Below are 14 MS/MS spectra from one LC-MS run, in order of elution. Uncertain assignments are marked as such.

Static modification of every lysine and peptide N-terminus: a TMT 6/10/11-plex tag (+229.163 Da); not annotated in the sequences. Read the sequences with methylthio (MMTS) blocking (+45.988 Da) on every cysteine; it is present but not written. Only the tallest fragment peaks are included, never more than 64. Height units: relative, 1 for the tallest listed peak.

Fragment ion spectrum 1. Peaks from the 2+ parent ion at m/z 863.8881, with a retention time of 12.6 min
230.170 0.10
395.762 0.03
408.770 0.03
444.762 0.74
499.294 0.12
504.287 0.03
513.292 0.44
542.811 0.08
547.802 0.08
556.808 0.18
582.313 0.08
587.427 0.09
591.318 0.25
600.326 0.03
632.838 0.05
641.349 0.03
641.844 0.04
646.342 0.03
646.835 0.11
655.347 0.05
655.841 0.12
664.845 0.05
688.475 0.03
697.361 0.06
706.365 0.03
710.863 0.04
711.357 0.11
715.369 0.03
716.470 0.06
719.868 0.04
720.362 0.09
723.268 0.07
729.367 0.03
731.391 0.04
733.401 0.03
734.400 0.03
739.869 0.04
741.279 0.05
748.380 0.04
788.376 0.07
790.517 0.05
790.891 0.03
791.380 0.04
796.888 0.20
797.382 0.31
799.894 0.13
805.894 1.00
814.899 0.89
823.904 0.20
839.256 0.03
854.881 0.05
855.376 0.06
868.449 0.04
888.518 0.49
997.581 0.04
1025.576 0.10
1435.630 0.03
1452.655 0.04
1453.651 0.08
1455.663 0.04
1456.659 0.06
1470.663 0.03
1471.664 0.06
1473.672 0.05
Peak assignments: 814.899 [parent-H3PO4^2+], 888.518 [b4], 513.292 [b5^2+], 591.318 [b7-H3PO4^2+], 556.808 [b6^2+], 230.170 [cleaved tag], 1025.576 [b5], 587.427 [b1], 547.802 [b6-H2O^2+], 716.470 [b2], 855.376 [parent-NH3^2+], 655.347 [b8-H3PO4^2+], 741.279 [y7-H3PO4], 854.881 [parent-H2O^2+], 997.581 [a5], 748.380 [b10-H3PO4^2+], 719.868 [b9-H3PO4^2+], 504.287 [b5-H2O^2+], 688.475 [a2], 839.256 [y7]
Matches:
#1 KEGDHSS(ph)QEGD [0.85]
#2 KEGDHS(ph)SQEGD [0.15]
Positional isomers that this scan does not fully resolve.
PTMs: phosphorylation on S7 | Error: +0.2 ppm

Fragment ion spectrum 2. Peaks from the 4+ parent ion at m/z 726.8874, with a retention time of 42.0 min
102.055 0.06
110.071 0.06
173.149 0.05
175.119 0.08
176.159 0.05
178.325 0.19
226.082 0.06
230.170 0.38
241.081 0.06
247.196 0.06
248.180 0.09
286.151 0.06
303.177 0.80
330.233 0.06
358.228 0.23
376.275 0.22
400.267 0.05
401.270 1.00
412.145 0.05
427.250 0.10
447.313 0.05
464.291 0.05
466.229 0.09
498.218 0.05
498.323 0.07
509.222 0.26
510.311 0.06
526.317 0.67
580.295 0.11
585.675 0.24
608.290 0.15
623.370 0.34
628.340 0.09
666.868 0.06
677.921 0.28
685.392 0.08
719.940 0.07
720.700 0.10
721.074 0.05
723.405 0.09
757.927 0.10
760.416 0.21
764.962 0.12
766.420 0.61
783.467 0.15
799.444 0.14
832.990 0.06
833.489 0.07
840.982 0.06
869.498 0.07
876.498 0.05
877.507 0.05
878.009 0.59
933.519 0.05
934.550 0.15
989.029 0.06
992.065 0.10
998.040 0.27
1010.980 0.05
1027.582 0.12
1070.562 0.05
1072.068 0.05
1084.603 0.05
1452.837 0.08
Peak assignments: 303.177 [y2], 766.420 [y16^3+], 878.009 [y11^2+], 230.170 [cleaved tag], 623.370 [y12^3+], 585.675 [y11^3+], 358.228 [b1], 934.550 [y12^2+], 799.444 [y17^3+], 1027.582 [y14^2+], 764.962 [y9^2+], 992.065 [y13^2+], 628.340 [y5], 723.405 [y15^3+], 175.119 [y1], 685.392 [y14^3+], 869.498 [y11-NH3^2+], 510.311 [y9^3+], 102.055 [imm. E], 286.151 [y2-NH3], 330.233 [a1], 1084.603 [y15^2+]
Matches:
#1 QCVENADLPEGEKKPIDQR picked at isotope +2 [0.75]
#2 QCVEN(deam)ADLPEGEKKPIDQR picked at isotope +1 [0.25]
Either deamidation, or the instrument picked a heavier isotope.

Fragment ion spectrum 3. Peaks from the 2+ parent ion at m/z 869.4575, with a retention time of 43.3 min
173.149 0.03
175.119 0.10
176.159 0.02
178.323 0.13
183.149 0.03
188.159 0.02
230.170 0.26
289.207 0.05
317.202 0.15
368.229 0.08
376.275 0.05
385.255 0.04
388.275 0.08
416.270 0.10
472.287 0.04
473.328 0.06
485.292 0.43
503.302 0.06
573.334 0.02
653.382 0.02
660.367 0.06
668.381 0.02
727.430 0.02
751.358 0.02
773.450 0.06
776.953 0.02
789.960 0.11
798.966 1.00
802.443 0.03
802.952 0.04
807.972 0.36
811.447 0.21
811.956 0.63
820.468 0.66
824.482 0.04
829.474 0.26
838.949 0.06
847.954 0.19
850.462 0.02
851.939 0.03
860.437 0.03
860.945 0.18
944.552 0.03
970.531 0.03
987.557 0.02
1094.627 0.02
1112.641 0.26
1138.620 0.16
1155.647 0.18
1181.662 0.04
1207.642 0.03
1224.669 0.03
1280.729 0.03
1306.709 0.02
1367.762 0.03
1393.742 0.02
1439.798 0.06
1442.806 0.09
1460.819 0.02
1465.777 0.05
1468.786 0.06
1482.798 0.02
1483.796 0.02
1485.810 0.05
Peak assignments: 485.292 [b3-H3PO4], 230.170 [cleaved tag], 317.202 [b1], 175.119 [y1], 416.270 [b2], 368.229 [y3-NH3], 388.275 [a2], 773.450 [y7], 660.367 [y6], 289.207 [a1], 472.287 [y4], 385.255 [y3], 653.382 [b5-H3PO4], 573.334 [y5], 751.358 [b5]
Matches:
#1 SVS(ph)PAGRISTSPIR picked at isotope +1 [0.90]
PTMs: phosphorylation on S3 | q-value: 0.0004

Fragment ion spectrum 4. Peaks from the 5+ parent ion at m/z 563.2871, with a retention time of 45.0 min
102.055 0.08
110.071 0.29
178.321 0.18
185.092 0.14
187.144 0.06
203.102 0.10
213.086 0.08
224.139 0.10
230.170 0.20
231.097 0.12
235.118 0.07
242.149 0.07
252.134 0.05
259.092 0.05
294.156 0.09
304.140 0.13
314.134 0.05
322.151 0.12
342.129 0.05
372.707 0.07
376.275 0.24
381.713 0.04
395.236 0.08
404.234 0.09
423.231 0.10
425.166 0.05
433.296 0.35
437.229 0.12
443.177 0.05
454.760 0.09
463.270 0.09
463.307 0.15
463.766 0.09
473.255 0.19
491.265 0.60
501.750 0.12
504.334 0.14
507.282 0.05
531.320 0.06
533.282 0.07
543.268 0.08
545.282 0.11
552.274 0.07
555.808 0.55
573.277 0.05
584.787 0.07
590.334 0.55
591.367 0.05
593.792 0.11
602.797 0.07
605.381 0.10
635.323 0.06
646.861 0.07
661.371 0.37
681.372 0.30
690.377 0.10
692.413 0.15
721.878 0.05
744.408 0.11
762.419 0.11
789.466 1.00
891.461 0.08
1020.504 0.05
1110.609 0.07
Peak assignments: 789.466 [y6], 491.265 [b3], 590.334 [b4], 555.808 [y9^2+], 661.371 [b5], 433.296 [y2], 110.071 [imm. H], 376.275 [y1], 230.170 [cleaved tag], 473.255 [b3-H2O], 692.413 [y5], 185.092 [int. PS], 504.334 [y3], 304.140 [int. PSH-H2O], 322.151 [int. PSH], 762.419 [b6], 744.408 [b6-H2O], 605.381 [y4], 203.102 [int. TT], 690.377 [y12-H3PO4^2+], 463.766 [y7^2+], 454.760 [y7-H2O^2+], 463.270 [a3], 404.234 [b2], 395.236 [y6^2+], 1110.609 [y9], 646.861 [y11-H3PO4^2+], 235.118 [int. HP], 507.282 [y8^2+]
Matches:
#1 SSSVATQQTTLSS(ph)IPSHPSTAGK picked at isotope +2 [0.60]
#2 SSSVATQ(deam)QT(ph)TLSSIPSHPSTAGK picked at isotope +1 [0.15]
#3 SSSVATQQTTLS(ph)SIPSHPSTAGK picked at isotope +2 [0.10]

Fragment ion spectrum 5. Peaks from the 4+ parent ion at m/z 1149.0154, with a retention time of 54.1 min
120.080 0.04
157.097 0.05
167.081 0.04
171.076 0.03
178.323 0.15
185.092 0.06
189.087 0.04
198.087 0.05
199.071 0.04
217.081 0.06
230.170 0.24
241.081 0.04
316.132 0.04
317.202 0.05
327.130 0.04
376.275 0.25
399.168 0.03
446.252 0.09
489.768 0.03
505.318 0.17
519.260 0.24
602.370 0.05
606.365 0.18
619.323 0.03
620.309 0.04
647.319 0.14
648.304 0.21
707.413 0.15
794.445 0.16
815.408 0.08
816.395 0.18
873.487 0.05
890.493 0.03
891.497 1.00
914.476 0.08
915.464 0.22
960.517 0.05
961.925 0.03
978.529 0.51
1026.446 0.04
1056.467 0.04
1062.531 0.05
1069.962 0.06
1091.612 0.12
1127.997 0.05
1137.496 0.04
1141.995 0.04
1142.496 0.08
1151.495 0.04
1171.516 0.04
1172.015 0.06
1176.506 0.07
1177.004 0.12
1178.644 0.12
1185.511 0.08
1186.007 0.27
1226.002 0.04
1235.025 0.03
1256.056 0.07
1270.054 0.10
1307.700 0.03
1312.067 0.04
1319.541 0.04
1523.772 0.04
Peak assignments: 891.497 [y6], 978.529 [y7], 1186.007 [b19-H3PO4^2+], 376.275 [y1], 519.260 [b3], 230.170 [cleaved tag], 915.464 [b7], 648.304 [b4], 606.365 [y3], 816.395 [b6], 505.318 [y2], 794.445 [y5], 707.413 [y4], 1178.644 [y9], 1091.612 [y8], 1270.054 [b21-H3PO4^2+], 446.252 [y6^2+], 1142.496 [b18-H3PO4^2+], 185.092 [int. SP], 217.081 [int. ES], 1069.962 [y36^4+], 873.487 [y6-H2O], 1062.531 [b8], 960.517 [y7-H2O], 157.097 [int. SP-CO], 317.202 [b1], 316.132 [int. PAM(ox)], 189.087 [int. TS], 120.080 [imm. F], 620.309 [a4], 199.071 [int. ES-H2O], 167.081 [int. SP-H2O], 171.076 [int. TS-H2O], 489.768 [y7^2+]
Matches:
#1 SSN(deam)EPAVFS(ph)EDDEERESYSPAM(ox)TSVSEQSLSPSTTEK [0.85]
PTMs: deamidation on N3, phosphorylation on S9 and oxidation on M22 | Error: +2.7 ppm

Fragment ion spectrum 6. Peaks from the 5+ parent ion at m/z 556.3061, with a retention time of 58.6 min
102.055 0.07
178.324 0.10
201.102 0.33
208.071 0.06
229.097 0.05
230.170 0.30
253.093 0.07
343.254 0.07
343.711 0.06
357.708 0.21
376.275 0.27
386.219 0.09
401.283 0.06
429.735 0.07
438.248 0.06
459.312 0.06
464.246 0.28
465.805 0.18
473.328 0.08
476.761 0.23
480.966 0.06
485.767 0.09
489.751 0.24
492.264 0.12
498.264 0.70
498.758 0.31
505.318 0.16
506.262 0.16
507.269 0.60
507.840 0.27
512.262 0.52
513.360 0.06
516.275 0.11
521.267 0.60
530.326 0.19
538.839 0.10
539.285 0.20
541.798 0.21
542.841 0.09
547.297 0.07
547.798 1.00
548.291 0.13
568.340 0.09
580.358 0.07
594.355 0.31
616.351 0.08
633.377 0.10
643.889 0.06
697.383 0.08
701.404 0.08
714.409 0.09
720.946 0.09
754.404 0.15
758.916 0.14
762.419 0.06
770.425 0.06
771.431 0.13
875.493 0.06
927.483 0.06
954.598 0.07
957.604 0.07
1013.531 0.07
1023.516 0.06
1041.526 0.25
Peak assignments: 594.355 [b6^2+], 230.170 [cleaved tag], 376.275 [y1], 530.326 [b5^2+], 465.805 [b4^2+], 505.318 [y2], 758.916 [b9^2+], 633.377 [y3], 616.351 [y3-NH3], 701.404 [b8^2+], 102.055 [imm. E], 643.889 [b7^2+], 401.283 [b3^2+], 762.419 [y4]
Matches:
#1 TKLEQ(deam)QVDDLEGSLEQEK [0.90]
#2 TKLEQQ(deam)VDDLEGSLEQEK [0.05]
Positional isomers that this scan does not fully resolve.
PTMs: deamidation on Q5 | Error: -0.3 ppm | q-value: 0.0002

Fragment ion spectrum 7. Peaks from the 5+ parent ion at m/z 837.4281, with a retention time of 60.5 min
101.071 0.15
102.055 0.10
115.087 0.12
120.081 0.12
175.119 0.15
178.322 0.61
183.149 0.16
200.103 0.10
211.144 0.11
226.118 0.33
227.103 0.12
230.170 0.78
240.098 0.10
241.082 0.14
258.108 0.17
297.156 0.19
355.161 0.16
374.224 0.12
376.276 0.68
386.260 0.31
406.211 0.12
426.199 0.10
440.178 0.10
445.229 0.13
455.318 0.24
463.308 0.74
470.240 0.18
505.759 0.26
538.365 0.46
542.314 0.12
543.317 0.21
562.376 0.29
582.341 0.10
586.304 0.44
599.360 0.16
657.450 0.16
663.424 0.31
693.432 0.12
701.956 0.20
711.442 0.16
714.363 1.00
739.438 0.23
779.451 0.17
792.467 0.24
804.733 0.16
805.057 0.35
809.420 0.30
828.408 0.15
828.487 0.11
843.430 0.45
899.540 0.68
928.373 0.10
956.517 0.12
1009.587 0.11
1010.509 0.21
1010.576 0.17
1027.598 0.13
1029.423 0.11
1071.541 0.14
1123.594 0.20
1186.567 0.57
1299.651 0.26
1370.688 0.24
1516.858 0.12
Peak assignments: 714.363 [b5], 230.170 [cleaved tag], 899.540 [y6], 586.304 [b4], 1010.509 [b8], 1123.594 [b9], 297.156 [int. PQA], 1010.576 [y7-NH3], 355.161 [int. PEQ], 101.071 [imm. Q], 1027.598 [y7], 445.229 [y4], 374.224 [b2], 1009.587 [y7-H2O], 426.199 [int. PEQA], 102.055 [imm. E]
Matches:
#1 GSPDQPQALPLPEQAQEQAQEQAQEQVQPKPLES picked at isotope +1 [0.20]
#2 GSPDQPQALPLPEQ(deam)AQEQAQEQAQEQVQPKPLES [0.05]
#3 GSPDQPQALPLPEQAQEQAQEQ(deam)AQEQVQPKPLES [0.05]
#4 GSPDQPQALPLPEQAQEQ(deam)AQEQAQEQVQPKPLES [0.05]
Either deamidation, or the instrument picked a heavier isotope.

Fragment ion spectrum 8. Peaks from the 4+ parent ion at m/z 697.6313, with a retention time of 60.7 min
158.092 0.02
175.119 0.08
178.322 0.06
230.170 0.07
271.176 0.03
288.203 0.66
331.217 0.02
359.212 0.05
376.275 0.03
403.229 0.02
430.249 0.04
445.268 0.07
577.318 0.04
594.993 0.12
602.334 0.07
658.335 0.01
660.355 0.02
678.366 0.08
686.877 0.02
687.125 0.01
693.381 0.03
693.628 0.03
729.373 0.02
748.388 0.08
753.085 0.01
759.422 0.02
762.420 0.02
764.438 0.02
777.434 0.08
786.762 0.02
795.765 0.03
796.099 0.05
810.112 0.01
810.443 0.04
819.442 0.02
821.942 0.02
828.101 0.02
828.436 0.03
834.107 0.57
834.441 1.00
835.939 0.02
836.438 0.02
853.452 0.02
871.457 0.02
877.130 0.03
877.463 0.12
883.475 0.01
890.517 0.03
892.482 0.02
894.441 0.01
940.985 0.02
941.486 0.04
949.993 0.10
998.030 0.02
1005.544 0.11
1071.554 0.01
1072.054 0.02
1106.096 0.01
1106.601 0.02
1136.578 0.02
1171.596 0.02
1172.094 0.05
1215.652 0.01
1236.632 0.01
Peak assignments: none made
Matches: none found

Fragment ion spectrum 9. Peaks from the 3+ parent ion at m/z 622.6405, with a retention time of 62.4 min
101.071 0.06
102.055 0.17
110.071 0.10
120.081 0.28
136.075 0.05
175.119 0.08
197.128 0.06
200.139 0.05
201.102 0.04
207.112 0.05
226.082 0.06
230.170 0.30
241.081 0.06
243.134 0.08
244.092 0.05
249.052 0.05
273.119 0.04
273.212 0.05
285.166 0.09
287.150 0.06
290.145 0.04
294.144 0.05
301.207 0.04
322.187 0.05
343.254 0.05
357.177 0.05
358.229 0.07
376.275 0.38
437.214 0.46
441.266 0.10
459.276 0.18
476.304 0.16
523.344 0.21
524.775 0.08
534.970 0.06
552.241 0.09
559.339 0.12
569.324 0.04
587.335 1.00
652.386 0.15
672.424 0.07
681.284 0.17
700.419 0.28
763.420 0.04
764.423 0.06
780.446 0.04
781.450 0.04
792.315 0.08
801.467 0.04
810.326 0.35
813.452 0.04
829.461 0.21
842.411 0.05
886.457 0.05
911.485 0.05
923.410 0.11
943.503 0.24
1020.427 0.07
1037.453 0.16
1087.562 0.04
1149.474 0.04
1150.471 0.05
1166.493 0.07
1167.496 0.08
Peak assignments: 587.335 [b4], 437.214 [y3], 810.326 [y6], 230.170 [cleaved tag], 120.081 [imm. F], 700.419 [b5], 943.503 [b7], 829.461 [b6], 459.276 [b3], 681.284 [y5], 102.055 [imm. E], 1037.453 [y8], 559.339 [a4], 923.410 [y7], 441.266 [b3-H2O], 552.241 [y4], 243.134 [int. IE], 1167.496 [y9 M+1], 792.315 [y6-H2O], 358.229 [b2], 672.424 [a5], 1020.427 [y8-NH3], 1166.493 [y9], 101.071 [imm. Q], 226.082 [int. EN-H2O], 244.092 [int. EN], 1150.471 [y9-NH3 M+1], 273.212 [a1], 357.177 [int. IEN], 301.207 [b1], 273.119 [y2-NH3], 801.467 [a6], 569.324 [b4-H2O], 1149.474 [y9-NH3], 290.145 [y2]
Matches:
#1 AGTQIENIEEDFRD [0.99]
PTMs: only the fixed ones | Error: -0.5 ppm | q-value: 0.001

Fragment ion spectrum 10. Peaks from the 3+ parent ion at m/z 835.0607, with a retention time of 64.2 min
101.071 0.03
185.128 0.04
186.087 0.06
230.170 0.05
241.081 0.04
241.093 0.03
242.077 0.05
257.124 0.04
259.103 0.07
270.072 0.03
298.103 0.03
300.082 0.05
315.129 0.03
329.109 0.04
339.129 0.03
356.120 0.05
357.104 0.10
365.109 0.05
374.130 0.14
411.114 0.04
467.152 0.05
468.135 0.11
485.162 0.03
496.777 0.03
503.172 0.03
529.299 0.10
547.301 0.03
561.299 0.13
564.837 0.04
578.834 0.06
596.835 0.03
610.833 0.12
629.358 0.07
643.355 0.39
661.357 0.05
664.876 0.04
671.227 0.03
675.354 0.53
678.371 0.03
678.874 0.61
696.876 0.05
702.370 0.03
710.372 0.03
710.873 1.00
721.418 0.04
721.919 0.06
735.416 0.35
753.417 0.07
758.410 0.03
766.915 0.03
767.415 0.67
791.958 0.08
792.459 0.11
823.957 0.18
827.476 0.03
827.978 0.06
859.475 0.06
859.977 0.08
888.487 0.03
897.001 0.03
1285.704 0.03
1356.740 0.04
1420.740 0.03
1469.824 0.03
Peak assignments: 710.873 [b8^2+], 767.415 [b9^2+], 675.354 [b7^2+], 823.957 [b10^2+], 374.130 [y4-H3PO4], 561.299 [b5^2+], 610.833 [b6^2+], 859.977 [b11^2+ M+1], 259.103 [y3-H3PO4], 186.087 [int. GQ], 859.475 [b11^2+], 230.170 [cleaved tag], 1356.740 [b8-CH4SO], 257.124 [int. AGQ], 185.128 [int. AL], 1285.704 [b7-CH4SO], 503.172 [y5-H3PO4], 1420.740 [b8], 496.777 [b4^2+], 758.410 [b9-H2O^2+], 315.129 [int. GQE], 101.071 [imm. Q], 1469.824 [b9-CH4SO]
Matches:
#1 M(ox)KEEEVEALLAGQEDS(ph)NG [0.99]
PTMs: oxidation on M1 and phosphorylation on S16 | Error: +0.0 ppm | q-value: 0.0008

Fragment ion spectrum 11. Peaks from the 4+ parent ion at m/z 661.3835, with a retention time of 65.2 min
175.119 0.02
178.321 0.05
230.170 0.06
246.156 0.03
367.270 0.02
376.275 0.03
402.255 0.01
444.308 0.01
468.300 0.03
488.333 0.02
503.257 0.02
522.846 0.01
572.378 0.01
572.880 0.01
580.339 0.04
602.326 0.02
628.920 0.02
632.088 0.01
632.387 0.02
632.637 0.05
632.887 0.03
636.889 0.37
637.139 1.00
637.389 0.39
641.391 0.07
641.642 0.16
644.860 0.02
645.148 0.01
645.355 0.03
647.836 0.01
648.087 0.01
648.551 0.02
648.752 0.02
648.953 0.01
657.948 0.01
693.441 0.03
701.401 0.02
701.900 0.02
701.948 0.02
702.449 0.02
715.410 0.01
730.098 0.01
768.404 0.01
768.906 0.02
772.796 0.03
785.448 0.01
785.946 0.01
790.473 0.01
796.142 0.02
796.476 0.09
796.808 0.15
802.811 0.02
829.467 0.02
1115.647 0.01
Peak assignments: 637.139 [parent-H3PO4^4+ M+1], 637.389 [parent-H3PO4^4+ M+2], 636.889 [parent-H3PO4^4+], 230.170 [cleaved tag], 580.339 [b6^2+], 376.275 [y1], 693.441 [y8-H3PO4^2+], 488.333 [y4^2+], 644.860 [b7^2+], 701.900 [b8^2+ M+1], 367.270 [y2^2+], 701.401 [b8^2+], 628.920 [y7-H3PO4^2+], 785.946 [b10-H3PO4^2+ M+1], 572.880 [y6-H3PO4^2+ M+1], 572.378 [y6-H3PO4^2+], 785.448 [b10-H3PO4^2+], 522.846 [y5-H3PO4^2+]
Matches:
#1 SKQLEDELVS(ph)LQ(deam)KK [0.70]

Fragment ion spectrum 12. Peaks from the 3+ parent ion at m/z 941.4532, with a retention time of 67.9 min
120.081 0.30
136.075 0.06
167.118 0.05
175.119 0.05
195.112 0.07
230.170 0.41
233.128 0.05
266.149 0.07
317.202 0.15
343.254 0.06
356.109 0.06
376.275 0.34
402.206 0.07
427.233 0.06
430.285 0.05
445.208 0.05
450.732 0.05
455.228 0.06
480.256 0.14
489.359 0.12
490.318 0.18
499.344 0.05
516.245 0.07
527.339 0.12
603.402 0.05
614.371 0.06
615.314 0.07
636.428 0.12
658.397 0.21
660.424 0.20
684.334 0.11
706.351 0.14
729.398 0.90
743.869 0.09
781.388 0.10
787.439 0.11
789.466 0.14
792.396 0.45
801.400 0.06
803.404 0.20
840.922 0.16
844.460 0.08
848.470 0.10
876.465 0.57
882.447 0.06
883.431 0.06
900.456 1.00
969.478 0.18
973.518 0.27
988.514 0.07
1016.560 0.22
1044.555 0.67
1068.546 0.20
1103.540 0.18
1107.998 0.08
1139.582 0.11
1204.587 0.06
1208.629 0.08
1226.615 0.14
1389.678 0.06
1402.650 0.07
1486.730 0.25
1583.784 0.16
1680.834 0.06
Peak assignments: 900.456 [y8], 729.398 [b5], 1044.555 [b8], 876.465 [b6], 792.396 [y15-H3PO4^2+], 230.170 [cleaved tag], 120.081 [imm. F], 973.518 [b7], 1486.730 [y14-H3PO4], 1016.560 [a8], 803.404 [y7], 1068.546 [y10-H3PO4], 969.478 [y9-H3PO4], 1583.784 [y15-H3PO4], 840.922 [y16-H3PO4^2+], 317.202 [b1], 706.351 [y6], 1226.615 [y12-H3PO4], 480.256 [y4], 527.339 [b3], 1139.582 [y11-H3PO4], 848.470 [a6], 743.869 [y14-H3PO4^2+], 266.149 [int. PAP], 516.245 [int. PPYSA], 195.112 [int. PP], 402.206 [y7^2+], 615.314 [int. PPYSAV], 614.371 [b4], 1680.834 [y16-H3PO4], 1389.678 [y13-H3PO4], 136.075 [imm. Y], 882.447 [y8-H2O], 455.228 [int. PPPY], 1204.587 [y23-H3PO4^2+], 883.431 [y8-NH3], 445.208 [int. PPYS], 175.119 [y1], 167.118 [int. PP-CO], 450.732 [y8^2+], 499.344 [a3]
Matches:
#1 SPISDFPAPPPYSAVS(ph)PPPEAFSR [0.99]
PTMs: phosphorylation on S16 | Error: -6.7 ppm

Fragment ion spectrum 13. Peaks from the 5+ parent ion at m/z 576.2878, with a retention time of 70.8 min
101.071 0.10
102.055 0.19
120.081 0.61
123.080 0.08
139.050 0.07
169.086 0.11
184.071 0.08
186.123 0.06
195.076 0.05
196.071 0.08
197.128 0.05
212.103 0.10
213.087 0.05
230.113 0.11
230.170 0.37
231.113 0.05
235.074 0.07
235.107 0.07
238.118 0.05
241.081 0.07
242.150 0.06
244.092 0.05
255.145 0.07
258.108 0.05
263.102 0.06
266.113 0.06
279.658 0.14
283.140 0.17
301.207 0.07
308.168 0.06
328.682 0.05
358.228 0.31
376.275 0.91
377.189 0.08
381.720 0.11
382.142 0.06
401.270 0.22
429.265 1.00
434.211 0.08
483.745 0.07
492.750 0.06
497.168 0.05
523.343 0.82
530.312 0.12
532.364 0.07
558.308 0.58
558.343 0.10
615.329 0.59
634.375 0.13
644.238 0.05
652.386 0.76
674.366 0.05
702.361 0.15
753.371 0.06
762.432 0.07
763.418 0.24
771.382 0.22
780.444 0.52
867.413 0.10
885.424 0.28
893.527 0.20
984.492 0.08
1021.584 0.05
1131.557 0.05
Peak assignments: 429.265 [b3], 376.275 [y1], 523.343 [y2], 652.386 [y3], 120.081 [imm. F], 615.329 [b5], 558.308 [b4], 780.444 [y4], 230.170 [cleaved tag], 358.228 [b2], 885.424 [b8], 763.418 [y4-NH3], 771.382 [b7], 401.270 [a3], 893.527 [y5], 102.055 [imm. E], 283.140 [int. S(-h2o)NV], 702.361 [b6], 634.375 [y3-H2O], 530.312 [a4], 381.720 [y4-H2O^2+], 230.113 [int. QT], 212.103 [int. QT-H2O], 101.071 [imm. Q], 867.413 [b8-H2O], 184.071 [int. S(-h2o)N], 984.492 [b9], 235.074 [int. SM(ox)], 301.207 [b1], 762.432 [y4-H2O], 235.107 [int. FS], 382.142 [int. FSM(ox)], 263.102 [int. FD], 242.150 [int. QI], 753.371 [b7-H2O], 674.366 [a6], 258.108 [int. QE], 244.092 [int. DQ], 497.168 [int. SM(ox)FD], 1021.584 [y6], 1131.557 [b10]
Matches:
#1 AGAEGSS(-h2o)NVFSM(ox)FDQTQIQEFK [0.85]
PTMs: dehydration on S7 and oxidation on M12 | Error: -1.1 ppm | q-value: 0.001

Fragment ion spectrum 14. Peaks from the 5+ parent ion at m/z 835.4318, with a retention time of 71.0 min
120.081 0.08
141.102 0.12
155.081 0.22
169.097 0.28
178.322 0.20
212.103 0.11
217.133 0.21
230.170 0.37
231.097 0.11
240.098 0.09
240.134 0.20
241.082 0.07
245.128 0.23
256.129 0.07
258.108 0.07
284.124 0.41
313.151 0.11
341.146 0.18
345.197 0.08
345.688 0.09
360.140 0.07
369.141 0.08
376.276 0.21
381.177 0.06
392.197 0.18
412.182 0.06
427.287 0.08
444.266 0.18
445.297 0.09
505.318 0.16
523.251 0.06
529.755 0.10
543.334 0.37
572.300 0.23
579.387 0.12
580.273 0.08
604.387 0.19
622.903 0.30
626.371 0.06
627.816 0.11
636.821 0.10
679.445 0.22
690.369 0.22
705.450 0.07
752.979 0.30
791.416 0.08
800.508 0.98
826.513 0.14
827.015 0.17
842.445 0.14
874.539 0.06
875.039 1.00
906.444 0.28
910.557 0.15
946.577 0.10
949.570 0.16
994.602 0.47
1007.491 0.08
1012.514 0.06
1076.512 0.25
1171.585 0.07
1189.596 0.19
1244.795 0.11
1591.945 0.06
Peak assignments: 875.039 [y11^2+], 800.508 [y5], 994.602 [y14^2+], 284.124 [int. PGE], 543.334 [b3], 230.170 [cleaved tag], 622.903 [y7^2+], 752.979 [y9^2+], 906.444 [b6], 169.097 [int. PA], 1076.512 [b8-H3PO4], 245.128 [int. PF], 690.369 [b4], 679.445 [y8^2+], 155.081 [int. GP], 376.276 [y1], 217.133 [int. PF-CO], 240.134 [int. PAA], 604.387 [y3], 1189.596 [b9-H3PO4], 392.197 [int. PFF], 444.266 [b2], 341.146 [int. GPGE], 827.015 [y10^2+ M+1], 505.318 [y2], 949.570 [int. PFFISK], 910.557 [y12^2+], 826.513 [y10^2+], 842.445 [b6-CH4SO], 579.387 [y6^2+], 141.102 [int. PA-CO], 1244.795 [y7], 231.097 [int. TE], 212.103 [int. GPG], 445.297 [int. SK], 240.098 [int. EQ-H2O], 427.287 [int. SK-H2O], 1007.491 [b7], 120.081 [imm. F], 791.416 [b5], 345.197 [b1], 360.140 [int. TEE], 705.450 [int. FISK], 258.108 [int. EQ], 523.251 [int. PGEPAA], 626.371 [b4-CH4SO], 381.177 [int. PGEP]
Matches:
#1 DVVM(ox)TDTS(ph)ITEEQAGPGEPAAPFFISKPVVQ(deam)K [0.90]
PTMs: oxidation on M4, phosphorylation on S8 and deamidation on Q31 | Error: -0.5 ppm

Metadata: Material from Mus musculus was analysed. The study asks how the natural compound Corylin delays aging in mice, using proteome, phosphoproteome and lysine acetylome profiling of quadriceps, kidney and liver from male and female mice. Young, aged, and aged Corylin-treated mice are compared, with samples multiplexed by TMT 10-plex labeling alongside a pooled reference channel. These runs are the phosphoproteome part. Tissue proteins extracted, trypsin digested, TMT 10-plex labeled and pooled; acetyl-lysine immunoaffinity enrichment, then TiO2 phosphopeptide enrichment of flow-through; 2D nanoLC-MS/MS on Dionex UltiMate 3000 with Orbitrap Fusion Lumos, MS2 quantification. enzyme=trypsin. MS instrument: Orbitrap Fusion Lumos.